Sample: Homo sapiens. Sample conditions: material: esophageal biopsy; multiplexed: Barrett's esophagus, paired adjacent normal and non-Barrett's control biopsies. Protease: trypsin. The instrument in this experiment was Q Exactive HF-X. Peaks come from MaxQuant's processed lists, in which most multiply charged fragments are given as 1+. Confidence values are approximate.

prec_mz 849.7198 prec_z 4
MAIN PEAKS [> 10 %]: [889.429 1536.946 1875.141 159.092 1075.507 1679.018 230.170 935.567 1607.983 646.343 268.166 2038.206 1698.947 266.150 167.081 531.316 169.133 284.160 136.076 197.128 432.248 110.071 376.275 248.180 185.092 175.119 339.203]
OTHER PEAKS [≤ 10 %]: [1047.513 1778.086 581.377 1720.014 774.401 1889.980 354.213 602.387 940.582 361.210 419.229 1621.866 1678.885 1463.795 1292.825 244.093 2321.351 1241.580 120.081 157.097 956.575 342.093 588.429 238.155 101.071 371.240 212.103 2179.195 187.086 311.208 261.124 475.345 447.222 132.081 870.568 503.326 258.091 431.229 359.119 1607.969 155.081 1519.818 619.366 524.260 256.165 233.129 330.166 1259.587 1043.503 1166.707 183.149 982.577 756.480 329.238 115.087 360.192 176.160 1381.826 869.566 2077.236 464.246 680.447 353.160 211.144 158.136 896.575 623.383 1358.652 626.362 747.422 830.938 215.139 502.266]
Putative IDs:
  [TMT6plex]-MAVDQDWPSVYPVAAPFK[TMT6plex]PSAVPLPVR, 0.99
Molecular formula: C154[13C]8H249N35[15N]2O40S; Monoisotopic mass: 3394.8517 Da; Explained intensity: 82%; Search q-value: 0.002; Neutral mass: 3394.850 Da; Stretches of unproven order: P8-S9, P16-F17, P19-A21, P23-L24, P25-V26
Annotated peaks: 101.071: immonium Q; 120.081: immonium F; 136.076: immonium Y; 157.097: int PS-CO; 159.092: immonium W; 167.081: int PS-H2O; 169.133: int PV-CO; 175.119: y1; 183.149: int PL-CO; 185.092: int PS; 197.128: int PV; 211.144: int PL; 230.170: whole tag; 233.129: int YP-CO; 244.093: int DQ; 261.124: int YP; 266.150: int PSV-H2O; 268.166: int PVA; 284.160: int PSV; 339.203: int PVAA; 354.213: y3-NH3; 359.119: int DQD; 360.192: int VYP; 361.210: b1; 371.240: y3; 431.229: int YPVA; 432.248: b2; 447.222: int PSVY; 503.326: a3; 531.316: b3; 581.377: y5; 602.387: int PFK[TMT6plex]; 646.343: b4; 680.447: y6; 774.401: b5; 889.429: b6; 935.567: y9; 1047.513: a7; 1075.507: b7; 1241.580: b9-H2O; 1259.587: b9; 1292.825: y10; 1358.652: b10; 1536.946: y12; 1607.983: y13; 1679.018: y14; 1778.086: y15; 1875.141: y16; 2038.206: y17; 2321.351: y20